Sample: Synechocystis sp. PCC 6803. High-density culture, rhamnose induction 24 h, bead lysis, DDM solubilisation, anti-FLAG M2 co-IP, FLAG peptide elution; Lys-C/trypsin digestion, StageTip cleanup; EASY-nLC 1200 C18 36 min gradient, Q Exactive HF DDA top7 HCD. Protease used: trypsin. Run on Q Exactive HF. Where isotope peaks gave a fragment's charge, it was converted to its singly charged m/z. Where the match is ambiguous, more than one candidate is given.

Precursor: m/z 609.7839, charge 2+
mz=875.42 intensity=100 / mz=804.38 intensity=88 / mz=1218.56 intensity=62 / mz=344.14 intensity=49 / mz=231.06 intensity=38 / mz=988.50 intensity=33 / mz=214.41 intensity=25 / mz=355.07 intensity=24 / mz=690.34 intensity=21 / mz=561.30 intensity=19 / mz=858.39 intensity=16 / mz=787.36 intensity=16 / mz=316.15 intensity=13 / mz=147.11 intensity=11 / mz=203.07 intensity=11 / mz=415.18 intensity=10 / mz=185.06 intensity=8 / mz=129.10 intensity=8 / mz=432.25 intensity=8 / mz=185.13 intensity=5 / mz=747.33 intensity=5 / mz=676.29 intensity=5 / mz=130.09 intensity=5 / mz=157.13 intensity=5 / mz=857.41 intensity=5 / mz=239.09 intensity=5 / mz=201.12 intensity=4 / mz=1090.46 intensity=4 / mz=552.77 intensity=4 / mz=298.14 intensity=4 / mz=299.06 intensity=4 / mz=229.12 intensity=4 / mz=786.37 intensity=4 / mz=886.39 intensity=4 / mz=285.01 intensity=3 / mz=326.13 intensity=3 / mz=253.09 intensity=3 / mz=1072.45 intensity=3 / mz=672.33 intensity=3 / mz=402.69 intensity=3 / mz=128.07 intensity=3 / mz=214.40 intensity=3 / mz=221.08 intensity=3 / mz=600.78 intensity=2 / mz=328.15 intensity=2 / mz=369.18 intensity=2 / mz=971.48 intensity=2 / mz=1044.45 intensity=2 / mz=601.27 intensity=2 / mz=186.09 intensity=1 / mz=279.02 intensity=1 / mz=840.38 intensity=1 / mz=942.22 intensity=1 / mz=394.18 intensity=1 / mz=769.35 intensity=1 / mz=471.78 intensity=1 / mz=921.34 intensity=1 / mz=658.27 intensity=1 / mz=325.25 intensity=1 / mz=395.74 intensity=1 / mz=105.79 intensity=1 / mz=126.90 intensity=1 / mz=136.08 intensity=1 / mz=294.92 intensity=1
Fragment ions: 147.11 y1 | 432.25 y3 | 561.30 y4 | 690.34 y5 | 804.38 y6 | 402.69 y6^2+ | 875.42 y7 | 988.50 y8 | 231.06 b2 | 344.14 b3 | 415.18 b4 | 658.27 b6 | 1072.45 b9 | 129.10 y1-18 | 130.09 y1-17 | 672.33 y5-18 | 786.37 y6-18 | 787.36 y6-17 | 394.18 y6-17^2+ | 857.41 y7-18 | 858.39 y7-17 | 971.48 y8-17 | 326.13 b3-18 | 203.07 a2 | 316.15 a3 | 1044.45 a9 | 600.78 prec-18^2+ | 601.27 prec-17^2+ | 1218.56 prec | 157.13 internal-LA-28 | 185.13 internal-LA | 186.09 internal-AN | 201.12 internal-DL-28 | 229.12 internal-DL
Rank 1: DDLANEEREK
Confidence in the match: 0.99
Modified residues: none
Monoisotopic mass: 1217.5524 Da
Precursor mass error: +0.7 ppm
Matched intensity: 82%
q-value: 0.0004
Observed mass: 1217.553 Da